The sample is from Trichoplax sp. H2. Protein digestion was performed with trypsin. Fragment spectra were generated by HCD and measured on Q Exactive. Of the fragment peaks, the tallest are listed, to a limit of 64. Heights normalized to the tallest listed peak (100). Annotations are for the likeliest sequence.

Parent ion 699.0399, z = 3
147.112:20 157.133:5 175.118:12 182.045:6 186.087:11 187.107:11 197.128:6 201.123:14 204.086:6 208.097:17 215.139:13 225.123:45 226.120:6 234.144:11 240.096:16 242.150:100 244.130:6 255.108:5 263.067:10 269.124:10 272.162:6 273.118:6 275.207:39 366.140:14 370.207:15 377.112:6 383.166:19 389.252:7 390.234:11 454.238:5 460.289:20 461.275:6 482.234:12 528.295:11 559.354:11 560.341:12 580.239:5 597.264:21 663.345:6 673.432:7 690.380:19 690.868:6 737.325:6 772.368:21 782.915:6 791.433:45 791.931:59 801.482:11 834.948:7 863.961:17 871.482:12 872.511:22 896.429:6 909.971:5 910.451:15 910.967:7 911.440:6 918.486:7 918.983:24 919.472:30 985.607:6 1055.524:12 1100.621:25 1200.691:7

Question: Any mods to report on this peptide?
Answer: No.

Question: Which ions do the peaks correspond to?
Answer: 147.112 [y1+] | 275.207 [y2+] | 389.252 [y3+] | 460.289 [y4+] | 559.354 [y5+] | 801.482 [y7+] | 872.511 [y8+] | 985.607 [y9+] | 1100.621 [y10+] | 791.433 [y15++] | 834.948 [y16++] | 242.150 [b2+] | 370.207 [b3+] | 896.429 [b9+] | 782.915 [y15-NH3++] | 918.486 [y18-H2O++] | 918.983 [y18-NH3++] | 225.123 [b2-NH3+] | 186.087 [int QG] | 255.108 [int QGS-H2O] | 269.124 [int PGN] | 273.118 [int QGS] | 383.166 [int PGNN] | 482.234 [int PGNNV] | 597.264 [int PGNNVD] | 791.931 [y15++ iso1]

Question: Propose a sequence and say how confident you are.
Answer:
#1 LQQGSPGNNVDIAELVANKK (prob. 99%)